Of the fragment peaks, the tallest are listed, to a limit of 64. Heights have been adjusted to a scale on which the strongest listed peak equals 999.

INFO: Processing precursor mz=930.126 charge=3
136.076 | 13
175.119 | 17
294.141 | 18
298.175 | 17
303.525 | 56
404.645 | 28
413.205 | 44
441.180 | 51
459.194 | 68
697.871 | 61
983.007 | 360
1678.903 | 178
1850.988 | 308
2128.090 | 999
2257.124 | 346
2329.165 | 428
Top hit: EVTMAEYNATPLVYLQSPDRHPTR
Match confidence: 90%
Could also be: none found
Theoretical neutral mass: 2787.3650 Da; Intensity explained: 74%; Bonds covered: 6 of 23; Residues the ladder does not order: E1-A5, A9-T10, P11-T23
Annotation: 175.119: y1, 1678.903: y14, 1850.988: y16, 983.007: y17^2+, 2128.090: y18, 2257.124: y19, 136.076: imm(Y)

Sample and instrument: organism=Chlamydomonas reinhardtii. The sample: material: cells, membrane-enriched pellet; treatment: control (UV-B blocked); time: 16 h; medium: High Salt Medium. Digestion enzyme: trypsin. Measurements were performed with Q Exactive HF as the instrument.